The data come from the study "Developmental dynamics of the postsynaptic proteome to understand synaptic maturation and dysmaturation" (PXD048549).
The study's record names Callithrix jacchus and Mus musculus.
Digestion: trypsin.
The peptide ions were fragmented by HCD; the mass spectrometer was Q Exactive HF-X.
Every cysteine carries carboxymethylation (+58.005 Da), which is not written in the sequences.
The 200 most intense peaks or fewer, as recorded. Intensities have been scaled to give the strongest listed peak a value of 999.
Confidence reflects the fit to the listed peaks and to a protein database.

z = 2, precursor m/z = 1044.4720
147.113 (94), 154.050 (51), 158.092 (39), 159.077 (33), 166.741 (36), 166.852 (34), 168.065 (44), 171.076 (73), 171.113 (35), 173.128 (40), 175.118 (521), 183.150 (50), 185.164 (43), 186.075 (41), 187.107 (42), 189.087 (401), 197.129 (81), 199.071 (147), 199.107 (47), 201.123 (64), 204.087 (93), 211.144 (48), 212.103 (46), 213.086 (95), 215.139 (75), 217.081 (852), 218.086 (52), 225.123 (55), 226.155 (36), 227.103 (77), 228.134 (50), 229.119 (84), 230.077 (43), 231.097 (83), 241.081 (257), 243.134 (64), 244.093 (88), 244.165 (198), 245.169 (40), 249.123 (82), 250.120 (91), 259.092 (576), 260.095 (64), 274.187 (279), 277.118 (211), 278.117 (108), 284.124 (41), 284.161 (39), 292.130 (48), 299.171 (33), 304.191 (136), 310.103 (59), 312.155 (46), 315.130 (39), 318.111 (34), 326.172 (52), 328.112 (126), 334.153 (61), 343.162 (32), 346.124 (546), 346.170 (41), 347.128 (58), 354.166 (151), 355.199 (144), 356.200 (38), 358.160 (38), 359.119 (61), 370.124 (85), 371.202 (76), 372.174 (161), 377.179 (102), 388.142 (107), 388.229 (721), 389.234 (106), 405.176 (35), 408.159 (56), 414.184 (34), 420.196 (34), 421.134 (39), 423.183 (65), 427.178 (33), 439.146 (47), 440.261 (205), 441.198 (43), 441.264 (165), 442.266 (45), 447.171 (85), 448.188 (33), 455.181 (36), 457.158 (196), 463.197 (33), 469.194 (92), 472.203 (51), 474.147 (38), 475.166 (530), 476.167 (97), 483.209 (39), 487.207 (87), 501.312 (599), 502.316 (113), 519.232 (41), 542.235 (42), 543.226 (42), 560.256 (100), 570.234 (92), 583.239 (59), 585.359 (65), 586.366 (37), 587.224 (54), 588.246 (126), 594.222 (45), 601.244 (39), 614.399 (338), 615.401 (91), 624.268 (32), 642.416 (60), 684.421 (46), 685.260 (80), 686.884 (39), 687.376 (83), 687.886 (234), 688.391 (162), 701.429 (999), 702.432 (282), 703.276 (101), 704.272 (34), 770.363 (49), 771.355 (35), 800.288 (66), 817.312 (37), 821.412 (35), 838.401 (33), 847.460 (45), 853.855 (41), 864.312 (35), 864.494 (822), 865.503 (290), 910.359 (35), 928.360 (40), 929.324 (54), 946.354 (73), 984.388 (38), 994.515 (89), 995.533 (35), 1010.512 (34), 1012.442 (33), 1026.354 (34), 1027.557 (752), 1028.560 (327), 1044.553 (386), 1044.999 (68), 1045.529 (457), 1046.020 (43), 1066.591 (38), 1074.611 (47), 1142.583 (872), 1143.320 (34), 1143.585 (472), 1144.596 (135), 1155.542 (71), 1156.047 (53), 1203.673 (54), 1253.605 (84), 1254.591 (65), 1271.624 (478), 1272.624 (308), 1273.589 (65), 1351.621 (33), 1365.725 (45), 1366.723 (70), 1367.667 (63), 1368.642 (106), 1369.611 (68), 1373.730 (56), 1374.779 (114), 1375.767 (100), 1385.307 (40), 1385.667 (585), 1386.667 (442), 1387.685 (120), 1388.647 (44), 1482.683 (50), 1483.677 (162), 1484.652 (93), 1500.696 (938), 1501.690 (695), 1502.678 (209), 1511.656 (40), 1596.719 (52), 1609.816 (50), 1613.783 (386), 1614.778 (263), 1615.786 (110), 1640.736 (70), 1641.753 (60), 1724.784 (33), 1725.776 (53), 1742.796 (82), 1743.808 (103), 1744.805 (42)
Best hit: SEEELDNEDYYSLLNVR
How sure: confident
Mods: none
Chemical formula: C89H134N22O36
Error: -1.8 ppm
Share of listed intensity explained: 68%
Bonds covered: 15 of 16
Neutral mass: 2086.929 Da
Residues whose order the peaks leave open: S1-E2
Ions assigned: y1 175.12 | y2 274.19 | y3 388.23 | y4 501.31 | y5 614.40 | y6 701.43 | y7 864.49 | y8 1027.56 | y9 1142.58 | y10 1271.62 | y11 1385.67 | y12 1500.70 | y13 1613.78 | b2 217.08 | b3 346.12 | b4 475.17 | b5 588.25 | b6 703.28 | b7 817.31 | b8 946.35 | y1-NH3 158.09 | y3-NH3 371.20 | y7-NH3 847.46 | y10-H2O 1253.61 | y10-NH3 1254.59 | y11-H2O 1367.67 | y11-NH3 1368.64 | y12-H2O 1482.68 | y12-NH3 1483.68 | b2-H2O 199.07 | b3-H2O 328.11 | b4-H2O 457.16 | b5-H2O 570.23 | b6-H2O 685.26 | b7-NH3 800.29 | a2 189.09 | a4 447.17 | a5 560.26 | internal-SL-CO 173.13 | internal-SL 201.12 | internal-EL-CO 215.14 | internal-EL-H2O 225.12 | internal-LN 228.13 | internal-LD 229.12 | internal-DN 230.08 | internal-EE-CO 231.10 | internal-EE-H2O 241.08 | internal-EL 243.13 | internal-NE 244.09 | internal-EE 259.09 | internal-LDN 343.16 | internal-EEL-H2O 354.17 | internal-ELD 358.16 | internal-DNE 359.12 | internal-EEL 372.17 | internal-ELDN 472.20 | internal-DNED 474.15 | b2+i 218.09 | internal-EE+i 260.10 | b3+i 347.13 | y3+i 389.23 | b4+i 476.17 | y4+i 502.32 | y5+i 615.40 | y6+i 702.43 | y7+i 865.50 | y8+i 1028.56 | y9+i 1143.59 | y9+2i 1144.60 | y10+i 1272.62 | y11+i 1386.67 | y12+i 1501.69 | y13+i 1614.78 | y13+2i 1615.79